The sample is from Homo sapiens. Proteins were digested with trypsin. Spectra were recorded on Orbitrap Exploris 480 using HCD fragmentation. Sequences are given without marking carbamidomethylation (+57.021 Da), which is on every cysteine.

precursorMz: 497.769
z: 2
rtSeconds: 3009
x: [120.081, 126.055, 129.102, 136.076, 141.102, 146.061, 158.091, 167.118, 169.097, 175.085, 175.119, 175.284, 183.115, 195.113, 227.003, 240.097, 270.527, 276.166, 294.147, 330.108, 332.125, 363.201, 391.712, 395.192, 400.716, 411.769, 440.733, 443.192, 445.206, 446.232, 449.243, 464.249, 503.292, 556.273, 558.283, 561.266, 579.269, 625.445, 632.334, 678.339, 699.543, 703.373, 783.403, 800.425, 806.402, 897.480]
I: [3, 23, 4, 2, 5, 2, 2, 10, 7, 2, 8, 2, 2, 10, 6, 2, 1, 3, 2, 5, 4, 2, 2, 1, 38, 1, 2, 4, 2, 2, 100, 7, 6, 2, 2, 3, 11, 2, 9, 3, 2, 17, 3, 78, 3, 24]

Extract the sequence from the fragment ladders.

Precursor m/z 497.769 at 2+ works out to 993.523 Da neutral mass.

y series, C-terminal end first, starting from the mass of water plus a proton (19.018):
y1 175.119: +156.101 = R
y? 503.292: +328.173 = an unresolved gap
y? 632.334: +129.042 = E
y? 703.373: +71.039 = A
y? 800.425: +97.052 = P
y? 897.480: +97.055 = P
Between the last y ion and the whole peptide (MH+): 97.05 = P

b series | from N-terminus | start H+ (1.007):
b2 195.113: +194.106 = a gap consistent with P + P
b4 363.201: +168.088 = a gap that may be A + P (this step gives no order)

That gives PPPAE[328.173 Da]R; these steps do not settle the rest.

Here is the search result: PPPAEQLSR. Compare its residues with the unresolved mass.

QLS accounts for the 328.173 gap (calc. 328.175).
The peptide's calculated mass is 993.524 Da.

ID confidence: 99%
Fragment matches: 449.243 y8²⁺, 800.425 y7, 400.716 y7²⁺, 897.480 y8, 703.373 y6, 195.113 b2, 167.118 a2, 632.334 y5, 175.119 y1, 169.097 internal PA, 503.292 y4, 141.102 internal PA-CO, 783.403 y7-NH3, 363.201 b4, 391.712 y7-H2O²⁺, 440.733 y8-NH3²⁺, 158.091 y1-NH3, 395.192 internal PPAE